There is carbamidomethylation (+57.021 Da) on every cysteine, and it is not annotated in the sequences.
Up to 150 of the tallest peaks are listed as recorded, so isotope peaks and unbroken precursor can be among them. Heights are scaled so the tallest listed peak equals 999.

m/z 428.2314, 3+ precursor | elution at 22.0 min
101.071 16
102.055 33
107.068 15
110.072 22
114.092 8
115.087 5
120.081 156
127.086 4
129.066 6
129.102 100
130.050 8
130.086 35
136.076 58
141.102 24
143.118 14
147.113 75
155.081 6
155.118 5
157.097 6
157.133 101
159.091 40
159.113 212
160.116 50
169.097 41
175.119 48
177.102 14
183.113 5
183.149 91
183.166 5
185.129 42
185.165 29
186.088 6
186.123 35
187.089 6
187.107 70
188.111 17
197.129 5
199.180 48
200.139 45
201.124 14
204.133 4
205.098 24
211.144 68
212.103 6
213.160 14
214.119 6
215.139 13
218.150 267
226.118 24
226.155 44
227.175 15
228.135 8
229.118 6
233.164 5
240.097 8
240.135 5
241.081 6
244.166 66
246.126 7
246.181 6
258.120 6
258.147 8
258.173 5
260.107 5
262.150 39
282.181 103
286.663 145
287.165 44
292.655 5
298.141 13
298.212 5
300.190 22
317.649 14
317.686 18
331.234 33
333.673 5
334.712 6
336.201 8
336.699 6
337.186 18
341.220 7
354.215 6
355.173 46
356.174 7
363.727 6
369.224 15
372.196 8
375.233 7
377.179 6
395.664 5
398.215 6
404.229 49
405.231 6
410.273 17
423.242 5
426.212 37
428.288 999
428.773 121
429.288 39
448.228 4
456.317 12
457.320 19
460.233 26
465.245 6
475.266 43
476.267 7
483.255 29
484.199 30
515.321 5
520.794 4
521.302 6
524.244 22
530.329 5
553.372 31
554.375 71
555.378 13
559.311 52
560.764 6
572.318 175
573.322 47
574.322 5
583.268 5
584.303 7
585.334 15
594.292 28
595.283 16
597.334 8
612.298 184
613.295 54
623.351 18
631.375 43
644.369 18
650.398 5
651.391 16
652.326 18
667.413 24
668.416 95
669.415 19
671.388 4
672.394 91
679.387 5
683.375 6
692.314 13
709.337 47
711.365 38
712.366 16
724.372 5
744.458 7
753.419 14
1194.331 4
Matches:
* KPQEEVPAWAK	very strong, 99%
Molecular formula: C59H91N15O17 | Precursor error: +0.5 ppm | Intensity explained: 30% | Cleavages seen: 9 of 10 | Neutral mass: 1281.672 Da | Order taken from the database: K1-P2
Ions assigned:
m/z 147.113: y1
m/z 218.150: y2
m/z 404.229: y3
m/z 475.266: y4
m/z 572.318: y5
m/z 286.663: y5++
m/z 671.388: y6
m/z 336.201: y6++
m/z 465.245: y8++
m/z 226.155: b2
m/z 354.215: b3
m/z 483.255: b4
m/z 612.298: b5
m/z 711.365: b6
m/z 129.102: y1-H2O
m/z 130.086: y1-NH3
m/z 200.139: y2-H2O
m/z 201.124: y2-NH3
m/z 337.186: b3-NH3
m/z 169.097: b3-NH3++
m/z 594.292: b5-H2O
m/z 298.141: b5-NH3++
m/z 584.303: a5
m/z 683.375: a6
m/z 426.212: internal-PAWA
m/z 583.268: internal-PQEEV
m/z 101.071: immonium Q
m/z 102.055: immonium E
m/z 159.091: immonium W
m/z 287.165: y5++ isotope
m/z 405.231: y3 isotope
m/z 476.267: y4 isotope
m/z 573.322: y5 isotope
m/z 574.322: y5 2nd isotope
m/z 712.366: b6 isotope

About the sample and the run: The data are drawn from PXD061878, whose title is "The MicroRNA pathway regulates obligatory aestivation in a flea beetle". This sample is of Psylliodes chrysocephalus origin. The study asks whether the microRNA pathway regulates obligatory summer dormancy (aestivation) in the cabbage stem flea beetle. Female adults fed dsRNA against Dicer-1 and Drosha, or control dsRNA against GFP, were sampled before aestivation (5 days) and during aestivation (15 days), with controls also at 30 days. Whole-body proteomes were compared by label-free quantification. The sample: material: whole body, adult females (pool of 4). The protease used was trypsin. Precursors were fragmented using HCD; instrument: Q Exactive.